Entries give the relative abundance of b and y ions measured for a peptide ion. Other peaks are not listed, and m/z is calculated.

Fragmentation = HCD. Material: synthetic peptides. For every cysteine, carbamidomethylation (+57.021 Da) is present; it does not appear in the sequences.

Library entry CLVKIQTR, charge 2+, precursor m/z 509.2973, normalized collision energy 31
(175.1190; 10.5) [y1]
(274.1220; 65.5) [b2]
(276.1666; 4.5) [y2]
(323.2057; 9.0) [y5(2+)]
(372.7400; 13.1) [y6(2+)]
(373.1904; 23.4) [b3]
(404.2252; 22.1) [y3]
(429.2820; 9.6) [y7(2+)]
(501.2854; 13.2) [b4]
(517.3093; 56.0) [y4]
(614.3694; 3.7) [b5]
(645.4042; 85.3) [y5]
(742.4280; 1.0) [b6]
(744.4727; 100.0) [y6]
(857.5567; 5.4) [y7]

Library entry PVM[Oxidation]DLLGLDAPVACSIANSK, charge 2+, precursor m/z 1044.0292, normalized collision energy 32
(147.1128; 4.9) [y1]
(197.1284; 28.4) [b2]
(234.1448; 13.2) [y2]
(344.1638; 54.4) [b3]
(348.1878; 18.1) [y3]
(419.2249; 35.6) [y4]
(459.1908; 100.0) [b4]
(532.3090; 12.6) [y5]
(572.2748; 61.8) [b5]
(619.3409; 20.6) [y6]
(685.3589; 21.2) [b6]
(742.3804; 16.0) [b7]
(779.3716; 24.4) [y7]
(850.4088; 27.6) [y8]
(855.4645; 6.0) [b8]
(949.4772; 5.0) [y9]
(970.4914; 9.2) [b9]
(1041.5286; 8.1) [b10]
(1046.5299; 55.3) [y10]
(1117.5670; 37.5) [y11]
(1232.5940; 33.2) [y12]
(1345.6780; 13.5) [y13]
(1402.6995; 59.7) [y14]
(1515.7836; 19.2) [y15]
(1628.8677; 2.9) [y16]

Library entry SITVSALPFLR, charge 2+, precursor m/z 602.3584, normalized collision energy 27
(175.1190; 2.4) [y1]
(201.1234; 37.0) [b2]
(288.2030; 0.6) [y2]
(302.1711; 23.6) [b3]
(323.2078; 0.3) [y5(2+)]
(401.2395; 3.5) [b4]
(402.2423; 0.8) [y7(2+)]
(435.2714; 0.6) [y3]
(451.7766; 0.7) [y8(2+)]
(488.2715; 2.8) [b5]
(502.3004; 1.9) [y9(2+)]
(532.3242; 44.9) [y4]
(558.8424; 0.3) [y10(2+)]
(559.3086; 2.1) [b6]
(645.4083; 21.6) [y5]
(672.3926; 0.9) [b7]
(716.4454; 27.2) [y6]
(803.4774; 100.0) [y7]
(902.5458; 25.5) [y8]
(1003.5935; 39.3) [y9]

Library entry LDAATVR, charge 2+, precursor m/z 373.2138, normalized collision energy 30
(175.1190; 31.4) [y1]
(229.1183; 33.0) [b2]
(274.1874; 5.6) [y2]
(300.1554; 4.9) [b3]
(375.2350; 19.6) [y3]
(446.2722; 24.2) [y4]
(517.3093; 100.0) [y5]
(632.3362; 90.1) [y6]

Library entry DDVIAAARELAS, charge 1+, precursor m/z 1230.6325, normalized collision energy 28
(330.1296; 3.8) [b3]
(443.2137; 4.7) [b4]
(514.2507; 6.0) [b5]
(575.3148; 2.5) [y5]
(585.2878; 8.3) [b6]
(646.3519; 1.8) [y6]
(656.3250; 4.6) [b7]
(717.3890; 3.7) [y7]
(788.4261; 2.8) [y8]
(812.4261; 9.7) [b8]
(901.5101; 3.0) [y9]
(941.4687; 8.5) [b9]
(1000.5786; 100.0) [y10]
(1054.5527; 2.3) [b10]
(1115.6055; 56.0) [y11]
(1125.5898; 23.0) [b11]

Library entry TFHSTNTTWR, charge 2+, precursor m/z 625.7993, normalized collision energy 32
(175.1190; 7.2) [y1]
(249.1234; 3.4) [b2]
(361.1983; 2.9) [y2]
(386.1823; 27.6) [b3]
(462.2459; 2.7) [y3]
(473.2143; 4.5) [b4]
(501.7412; 100.0) [y8(2+)]
(563.2936; 3.9) [y4]
(574.2620; 0.7) [b5]
(575.2755; 7.7) [y9(2+)]
(677.3365; 9.6) [y5]
(688.3049; 1.5) [b6]
(778.3842; 32.8) [y6]
(865.4163; 96.2) [y7]
(1002.4752; 28.9) [y8]

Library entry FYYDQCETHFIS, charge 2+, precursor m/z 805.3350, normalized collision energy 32
(106.0499; 1.8) [y1]
(110.0706; 14.8) [imm(H)]
(219.1339; 5.7) [y2]
(311.1390; 100.0) [b2]
(474.2024; 7.7) [b3]
(503.2613; 31.2) [y4]
(589.2293; 9.4) [b4]
(604.3090; 14.0) [y5]
(622.7375; 17.9) [b9(2+)]
(717.2878; 3.9) [b5]
(733.3515; 7.8) [y6]
(893.3822; 20.5) [y7]
(1021.4407; 12.1) [y8]
(1136.4677; 33.0) [y9]
(1244.4677; 7.6) [b9]
(1299.5310; 35.0) [y10]
(1391.5361; 3.0) [b10]
(1462.5944; 2.1) [y11]

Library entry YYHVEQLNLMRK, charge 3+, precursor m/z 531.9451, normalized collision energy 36
(147.1128; 23.9) [y1]
(274.1729; 5.0) [y4(2+)]
(303.2139; 6.6) [y2]
(331.1943; 4.7) [y5(2+)]
(410.6848; 11.3) [b6(2+)]
(434.2544; 57.8) [y3]
(464.1928; 69.8) [b3]
(516.2869; 4.5) [y8(2+)]
(547.3384; 61.9) [y4]
(563.2612; 23.6) [b4]
(565.8212; 11.1) [y9(2+)]
(634.3506; 36.2) [y10(2+)]
(661.3814; 100.0) [y5]
(692.3038; 37.1) [b5]
(774.4655; 25.8) [y6]
(820.3624; 35.0) [b6]
(902.5240; 12.7) [y7]
(933.4465; 5.0) [b7]
(1031.5667; 32.4) [y8]
(1130.6350; 15.8) [y9]

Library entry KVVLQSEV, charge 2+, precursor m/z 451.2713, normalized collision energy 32
(118.0863; 100.0) [y1]
(220.6652; 1.0) [b4(2+)]
(228.1707; 10.5) [b2]
(247.1288; 6.5) [y2]
(284.6945; 9.3) [b5(2+)]
(327.2391; 48.2) [b3]
(334.1609; 9.3) [y3]
(440.3231; 58.5) [b4]
(462.2195; 3.0) [y4]
(568.3817; 32.8) [b5]
(655.4138; 28.5) [b6]
(784.4564; 27.0) [b7]

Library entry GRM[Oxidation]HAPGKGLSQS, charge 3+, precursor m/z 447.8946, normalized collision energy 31
(106.0499; 22.1) [y1]
(214.1299; 1.8) [b2]
(234.1084; 4.8) [y2]
(249.6157; 96.7) [b4(2+)]
(285.1343; 100.0) [b5(2+)]
(321.1405; 1.6) [y3]
(333.6606; 2.6) [b6(2+)]
(361.1653; 2.3) [b3]
(362.1714; 2.3) [b7(2+)]
(387.2112; 27.1) [y8(2+)]
(422.7298; 5.8) [y9(2+)]
(426.2189; 4.4) [b8(2+)]
(434.2245; 22.4) [y4]
(454.7296; 8.0) [b9(2+)]
(498.2242; 83.5) [b4]
(511.2716; 11.4) [b10(2+)]
(554.7877; 11.1) [b11(2+)]
(569.2613; 47.9) [b5]
(618.8170; 4.5) [b12(2+)]
(619.3409; 5.5) [y6]
(676.3624; 7.9) [y7]
(773.4152; 63.8) [y8]

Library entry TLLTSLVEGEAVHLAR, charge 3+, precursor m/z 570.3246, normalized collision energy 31
(175.1190; 11.3) [y1]
(215.1390; 100.0) [b2]
(246.1561; 8.9) [y2]
(248.6532; 4.1) [y4(2+)]
(328.2231; 17.3) [b3]
(359.2401; 11.0) [y3]
(426.7379; 10.6) [y8(2+)]
(491.2592; 22.5) [y9(2+)]
(496.2990; 30.5) [y4]
(540.7935; 33.1) [y10(2+)]
(595.3674; 16.2) [y5]
(597.3355; 20.6) [y11(2+)]
(640.8515; 37.9) [y12(2+)]
(666.4045; 25.0) [y6]
(691.3754; 62.1) [y13(2+)]
(747.9174; 57.1) [y14(2+)]
(795.4471; 6.6) [y7]
(852.4686; 58.7) [y8]
(981.5112; 75.3) [y9]
(1080.5796; 26.3) [y10]

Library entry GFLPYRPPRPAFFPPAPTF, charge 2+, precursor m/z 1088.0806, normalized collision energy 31
(205.0972; 19.2) [b2]
(267.1339; 5.2) [y2]
(318.1812; 5.5) [b3]
(364.1867; 42.2) [y3]
(629.3293; 100.0) [y6]
(700.3853; 7.3) [b12(2+)]
(734.3984; 48.7) [b6]
(773.9195; 12.4) [b13(2+)]
(822.4459; 6.8) [b14(2+)]
(906.4908; 16.5) [b16(2+)]
(929.4936; 29.3) [y16(2+)]
(986.0356; 7.5) [y17(2+)]
(1005.5411; 6.0) [b18(2+)]
(1084.6051; 8.5) [b9]
(1441.7627; 68.0) [y13]